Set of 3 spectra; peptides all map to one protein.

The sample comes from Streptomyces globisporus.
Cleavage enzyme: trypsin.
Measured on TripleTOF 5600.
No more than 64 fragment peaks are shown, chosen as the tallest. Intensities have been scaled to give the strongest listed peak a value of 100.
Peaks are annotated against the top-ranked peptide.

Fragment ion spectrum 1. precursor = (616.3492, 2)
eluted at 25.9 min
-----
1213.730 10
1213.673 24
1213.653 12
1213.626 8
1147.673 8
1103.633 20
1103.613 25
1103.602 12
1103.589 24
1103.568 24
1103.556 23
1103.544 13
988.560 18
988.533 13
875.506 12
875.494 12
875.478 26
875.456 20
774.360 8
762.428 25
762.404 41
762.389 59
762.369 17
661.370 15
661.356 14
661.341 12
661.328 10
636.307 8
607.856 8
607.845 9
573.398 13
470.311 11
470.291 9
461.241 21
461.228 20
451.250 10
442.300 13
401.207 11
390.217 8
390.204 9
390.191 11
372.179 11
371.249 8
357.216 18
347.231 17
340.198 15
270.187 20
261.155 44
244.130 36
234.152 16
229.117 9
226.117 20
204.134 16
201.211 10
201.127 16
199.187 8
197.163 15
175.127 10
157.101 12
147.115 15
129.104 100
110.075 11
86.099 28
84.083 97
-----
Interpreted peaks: 147.12: y1 +K; 204.13: y2 +G; 261.16: y3 +G; 390.20: y4 +E; 461.24: y5 +A; 661.36: y7 +SI; 762.40: y8 +T; 875.48: y9 +L; 988.56: y10 +L; 1103.59: y11 +D; 244.13: b2 +KD; 357.22: b3 +L; 470.29: b4 +L; 129.10: y1-H2O; 226.12: b2-H2O; 607.85: precursor-NH3^2; 401.21: int SIAE; 86.10: immonium L/I
Match: KDLLTSIAEGGK
Certainty: 0.99

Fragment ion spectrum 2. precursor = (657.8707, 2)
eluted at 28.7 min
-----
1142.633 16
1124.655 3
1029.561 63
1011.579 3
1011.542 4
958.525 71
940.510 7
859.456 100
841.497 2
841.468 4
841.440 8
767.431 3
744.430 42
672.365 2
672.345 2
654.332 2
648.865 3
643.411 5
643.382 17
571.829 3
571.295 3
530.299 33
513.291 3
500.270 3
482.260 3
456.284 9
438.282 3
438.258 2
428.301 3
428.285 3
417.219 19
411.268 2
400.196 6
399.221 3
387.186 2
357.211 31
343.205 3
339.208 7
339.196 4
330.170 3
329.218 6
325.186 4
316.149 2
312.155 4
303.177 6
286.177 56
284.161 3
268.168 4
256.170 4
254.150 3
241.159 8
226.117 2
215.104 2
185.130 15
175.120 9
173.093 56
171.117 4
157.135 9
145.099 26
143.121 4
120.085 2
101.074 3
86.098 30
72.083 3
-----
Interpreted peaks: 175.12: y1 +R; 303.18: y2 +Q; 417.22: y3 +N; 530.30: y4 +I; 643.38: y5 +I; 744.43: y6 +T; 859.46: y7 +D; 958.53: y8 +V; 1029.56: y9 +A; 1142.63: y10 +L; 571.83: y10^2; 173.09: b2 +TA; 286.18: b3 +L; 357.21: b4 +A; 456.28: b5 +V; 672.37: b7 +DT; 400.20: y3-NH3; 841.44: y7-H2O; 940.51: y8-H2O; 1011.54: y9-H2O; 1124.66: y10-H2O; 268.17: b3-H2O; 339.21: b4-H2O; 767.43: b8-H2O; 145.10: a2; 329.22: a4; 428.29: a5; 648.87: precursor-H2O^2; 316.15: int VDT; 387.19: int AVDT; 399.22: int LAVD; 72.08: immonium V; 86.10: immonium L/I
Match: TALAVDTIINQR
Certainty: 0.99

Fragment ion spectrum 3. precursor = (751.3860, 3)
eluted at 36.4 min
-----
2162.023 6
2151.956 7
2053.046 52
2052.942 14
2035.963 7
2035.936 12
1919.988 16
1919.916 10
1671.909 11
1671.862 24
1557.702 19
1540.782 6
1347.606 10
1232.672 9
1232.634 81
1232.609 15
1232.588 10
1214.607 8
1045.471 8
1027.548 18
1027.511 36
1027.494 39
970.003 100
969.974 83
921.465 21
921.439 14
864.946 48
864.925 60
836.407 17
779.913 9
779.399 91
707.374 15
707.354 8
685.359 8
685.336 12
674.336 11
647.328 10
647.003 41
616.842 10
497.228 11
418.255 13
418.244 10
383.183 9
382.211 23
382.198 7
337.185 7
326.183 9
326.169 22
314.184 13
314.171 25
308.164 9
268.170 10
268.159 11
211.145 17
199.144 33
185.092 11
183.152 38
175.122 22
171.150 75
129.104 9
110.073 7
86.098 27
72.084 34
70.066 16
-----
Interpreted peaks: 175.12: y1 +R; 418.26: y3 +SR; 1232.63: y11; 674.34: y12^2 +D; 779.40: y14^2 +PI; 1671.86: y15 +N; 836.41: y15^2; 864.93: y16^2 +G; 921.47: y17^2 +L; 970.00: y18^2 +P; 647.00: y18^3; 1027.51: y19^2 +D; 199.14: b2 +VV; 314.17: b3 +D; 1045.47: y9-NH3; 1214.61: y11-H2O; 1540.78: y14-NH3; 171.15: a2; 211.15: int PL; 326.17: int DPL; 382.21: int PLGN; 70.07: immonium P; 86.10: immonium L/I
Match: VVDPLGNPIDGLGEIETDSRR
Certainty: 0.99

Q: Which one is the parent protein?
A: ATP synthase subunit alpha (atpA, A0ABN8UT89).

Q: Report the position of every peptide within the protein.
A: VVDPLGNPIDGLGEIETDSRR (111-131), TALAVDTIINQR (180-191), KDLLTSIAEGGK (481-492).

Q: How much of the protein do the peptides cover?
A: 9% of the protein: 45 of 523 residues.